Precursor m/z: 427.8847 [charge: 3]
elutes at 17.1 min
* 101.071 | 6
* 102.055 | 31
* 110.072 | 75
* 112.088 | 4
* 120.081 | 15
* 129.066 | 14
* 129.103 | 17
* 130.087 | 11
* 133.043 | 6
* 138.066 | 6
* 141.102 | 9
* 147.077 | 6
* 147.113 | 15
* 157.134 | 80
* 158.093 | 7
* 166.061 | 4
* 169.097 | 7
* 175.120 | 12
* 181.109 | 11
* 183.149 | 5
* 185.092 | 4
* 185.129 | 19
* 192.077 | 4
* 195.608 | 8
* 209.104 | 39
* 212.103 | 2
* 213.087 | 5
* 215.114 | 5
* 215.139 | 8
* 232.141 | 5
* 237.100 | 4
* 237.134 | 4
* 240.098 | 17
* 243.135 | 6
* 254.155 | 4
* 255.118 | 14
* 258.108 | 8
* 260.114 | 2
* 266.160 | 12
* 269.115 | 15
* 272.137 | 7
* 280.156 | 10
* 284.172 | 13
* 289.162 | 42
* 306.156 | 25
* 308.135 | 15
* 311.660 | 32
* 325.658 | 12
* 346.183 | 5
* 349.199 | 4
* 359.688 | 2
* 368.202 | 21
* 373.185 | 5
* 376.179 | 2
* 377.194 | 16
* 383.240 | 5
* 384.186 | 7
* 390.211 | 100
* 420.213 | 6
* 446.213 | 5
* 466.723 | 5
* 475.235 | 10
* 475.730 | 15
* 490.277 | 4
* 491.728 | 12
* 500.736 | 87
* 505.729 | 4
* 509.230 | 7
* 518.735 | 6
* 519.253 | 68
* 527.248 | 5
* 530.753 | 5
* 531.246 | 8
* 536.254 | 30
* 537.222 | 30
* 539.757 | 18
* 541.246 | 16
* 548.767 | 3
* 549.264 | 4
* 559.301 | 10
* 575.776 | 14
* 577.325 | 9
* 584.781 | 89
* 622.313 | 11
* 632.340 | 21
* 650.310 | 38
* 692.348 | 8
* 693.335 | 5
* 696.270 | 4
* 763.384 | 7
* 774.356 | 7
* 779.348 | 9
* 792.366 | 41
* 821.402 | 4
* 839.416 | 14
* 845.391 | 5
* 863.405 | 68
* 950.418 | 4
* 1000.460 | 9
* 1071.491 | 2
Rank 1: LPAHAC(cam)IETGGR
ID confidence: confident
Modifications: carbamidomethylation on C6
Theoretical neutral mass: 1280.6296 Da
Source protein: Salicylaldehyde dehydrogenase (GPY51_03970, A0A6L9JIT4)
Residues: 341-352
Organism: Photorhabdus laumondii
Marked peaks: imm. E 102.055; imm. H 110.072; imm. R-17 112.088; imm. C(cam) 133.043; internal PA-28 141.102; y1-17 158.093; internal PA 169.097; y1 175.120; internal AH-28 181.109; a2 183.149; y4^2 195.608; internal AH 209.104; y2-17 215.114; internal IE-28 215.139; y2 232.141; internal IE 243.135; y3-17 272.137; y3 289.162; internal PAH 306.156; b6^2 325.658; y4-17 373.185; internal PAHA 377.194; y4 390.211; b5 490.277; y9-18^2 491.728; y9^2 500.736; y5 519.253; y10-18^2 527.248; y10^2 536.254; internal PAHAC(cam) 537.222; y11-18^2 575.776; y11^2 584.781; a6 622.313; y6 632.340; b6 650.310; b7 763.384; y7-18 774.356; y7 792.366; y8-18 845.391; y8 863.405; y9 1000.460; y10 1071.491

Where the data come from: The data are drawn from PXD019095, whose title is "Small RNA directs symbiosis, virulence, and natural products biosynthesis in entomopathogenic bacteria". Taxonomy: Photorhabdus laumondii. Digestion protease: trypsin. Recorded on Q Exactive.